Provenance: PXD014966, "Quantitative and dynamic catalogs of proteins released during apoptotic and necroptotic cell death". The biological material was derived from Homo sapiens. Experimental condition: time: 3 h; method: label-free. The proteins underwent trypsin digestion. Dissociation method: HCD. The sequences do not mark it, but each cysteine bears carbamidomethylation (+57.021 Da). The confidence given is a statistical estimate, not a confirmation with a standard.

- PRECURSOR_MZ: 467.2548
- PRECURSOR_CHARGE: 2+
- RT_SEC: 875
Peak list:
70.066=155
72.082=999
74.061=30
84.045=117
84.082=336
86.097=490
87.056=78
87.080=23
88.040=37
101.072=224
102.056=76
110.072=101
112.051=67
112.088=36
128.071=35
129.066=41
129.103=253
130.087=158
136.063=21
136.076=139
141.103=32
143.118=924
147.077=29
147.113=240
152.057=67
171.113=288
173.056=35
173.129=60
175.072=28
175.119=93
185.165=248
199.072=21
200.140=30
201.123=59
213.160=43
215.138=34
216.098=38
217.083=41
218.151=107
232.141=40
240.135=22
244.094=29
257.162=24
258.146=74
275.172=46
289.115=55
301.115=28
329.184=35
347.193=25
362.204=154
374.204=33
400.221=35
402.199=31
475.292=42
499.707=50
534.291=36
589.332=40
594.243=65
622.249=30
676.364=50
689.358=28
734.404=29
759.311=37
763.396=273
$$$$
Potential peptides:
#1 AVSSNISQK (high)
Modified residues: none; Share of listed intensity explained: 72%; Bonds covered: 7 of 8; Species: Homo sapiens; Neutral mass: 932.495 Da
Peak annotations: 147.113 y1 | 275.172 y2 | 362.204 y3 | 475.292 y4 | 589.332 y5 | 676.364 y6 | 763.396 y7 | 171.113 b2 | 258.146 b3 | 129.103 y1-H2O | 130.087 y1-NH3 | 257.162 y2-H2O | 240.135 b3-H2O | 143.118 a2 | 147.077 internal SS-CO | 173.129 internal IS-CO | 175.072 internal SS | 201.123 internal IS | 216.098 internal SQ | 289.115 internal SSN | 329.184 internal ISQ | 402.199 internal SSNI | 72.082 Imm-V | 84.045 Imm-Q-NH3 | 84.082 Imm-K-NH3 | 86.097 Imm-L/I | 87.056 Imm-N | 101.072 Imm-Q